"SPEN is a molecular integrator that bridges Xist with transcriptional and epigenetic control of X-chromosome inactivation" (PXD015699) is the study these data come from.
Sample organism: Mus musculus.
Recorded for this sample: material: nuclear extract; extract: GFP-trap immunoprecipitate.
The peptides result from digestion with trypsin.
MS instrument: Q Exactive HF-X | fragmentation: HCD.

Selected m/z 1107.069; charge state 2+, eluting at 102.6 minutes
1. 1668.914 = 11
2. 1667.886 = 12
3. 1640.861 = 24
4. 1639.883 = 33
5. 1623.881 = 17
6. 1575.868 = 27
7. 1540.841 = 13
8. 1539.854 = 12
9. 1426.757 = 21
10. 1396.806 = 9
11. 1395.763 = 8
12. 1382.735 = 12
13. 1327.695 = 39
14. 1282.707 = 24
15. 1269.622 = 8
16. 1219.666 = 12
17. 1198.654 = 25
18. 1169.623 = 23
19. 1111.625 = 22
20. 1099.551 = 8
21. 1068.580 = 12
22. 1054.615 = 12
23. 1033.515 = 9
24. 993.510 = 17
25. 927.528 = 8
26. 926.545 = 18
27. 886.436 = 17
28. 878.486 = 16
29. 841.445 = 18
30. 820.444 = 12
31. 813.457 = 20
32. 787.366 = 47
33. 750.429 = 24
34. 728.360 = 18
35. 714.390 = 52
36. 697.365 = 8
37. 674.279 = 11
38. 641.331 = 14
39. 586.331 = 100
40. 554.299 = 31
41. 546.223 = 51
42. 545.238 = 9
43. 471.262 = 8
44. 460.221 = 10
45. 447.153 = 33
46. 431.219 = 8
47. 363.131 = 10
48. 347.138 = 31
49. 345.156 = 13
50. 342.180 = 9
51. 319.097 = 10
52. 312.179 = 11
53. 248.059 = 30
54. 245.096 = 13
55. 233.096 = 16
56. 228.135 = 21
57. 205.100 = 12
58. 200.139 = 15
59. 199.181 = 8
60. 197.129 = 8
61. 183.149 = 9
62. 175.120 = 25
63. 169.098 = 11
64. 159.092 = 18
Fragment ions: 1639.883 y14 | 347.138 b3 | 554.299 y4 | 1282.707 y11 | 1169.623 y10 | 841.445 y7 | 728.360 y6 | 233.096 b2 | 641.331 y5 | 205.100 a2 | 1068.580 y9 | 820.444 y14(2+) | 460.221 b4 | 342.180 internal NLN | 471.262 internal PM[Oxidation]IL
Shortlist:
#1 TMNLNPM[Oxidation]ILTNILSSPYFK (0.99)
Mods: oxidation on M7
Molecular formula: C100H161N23O29S2
Calculated monoisotopic mass: 2212.1272 Da
Share of listed intensity explained: 22%
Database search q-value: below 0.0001
Precursor neutral mass: 2212.123 Da
Residues whose order the peaks leave open: T1-M2, P6-I8, N11-I12, P16-K19